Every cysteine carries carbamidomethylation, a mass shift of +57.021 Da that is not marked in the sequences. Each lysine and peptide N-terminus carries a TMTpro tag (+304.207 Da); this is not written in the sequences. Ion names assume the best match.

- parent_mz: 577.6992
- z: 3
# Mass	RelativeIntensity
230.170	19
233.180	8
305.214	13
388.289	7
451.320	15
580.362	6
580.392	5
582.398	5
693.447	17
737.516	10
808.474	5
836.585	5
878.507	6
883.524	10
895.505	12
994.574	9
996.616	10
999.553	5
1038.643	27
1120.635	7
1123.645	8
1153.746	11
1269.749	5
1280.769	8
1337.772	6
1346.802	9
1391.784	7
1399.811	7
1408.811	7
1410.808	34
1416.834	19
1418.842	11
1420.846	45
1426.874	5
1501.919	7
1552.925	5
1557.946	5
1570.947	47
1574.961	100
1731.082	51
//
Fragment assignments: {"p": 1731.082, "b4": 1038.643, "y3": 693.447, "y1": 451.320, "intact tag": 305.214, "y5": 895.505, "b1": 737.516, "y6": 994.574, "b6": 1280.769, "y2": 580.362, "b2": 836.585, "y4": 808.474}
Call: KVSDLEK
How sure: fairly confident
Competing matches: KVSDIEK (doubtful)
Modifications: only the fixed ones
Formula: C59[13C]21H138N12[15N]6O22
Share of listed intensity explained: 30%
Bonds covered: 6 of 6
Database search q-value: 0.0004
Neutral mass: 1730.076 Da
Stretches of unproven order: none

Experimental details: The sample derives from Python bivittatus. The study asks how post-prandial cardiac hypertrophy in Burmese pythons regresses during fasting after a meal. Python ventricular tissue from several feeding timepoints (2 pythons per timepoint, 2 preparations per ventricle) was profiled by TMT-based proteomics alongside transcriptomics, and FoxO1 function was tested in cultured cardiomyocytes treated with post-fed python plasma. Sample conditions: material: heart ventricle tissue; mixed: pooled feeding timepoints (TMT multiplex). The digestion used trypsin. The measurements were made on Q Exactive HF-X. Note that fragments of known charge are reported as if singly charged.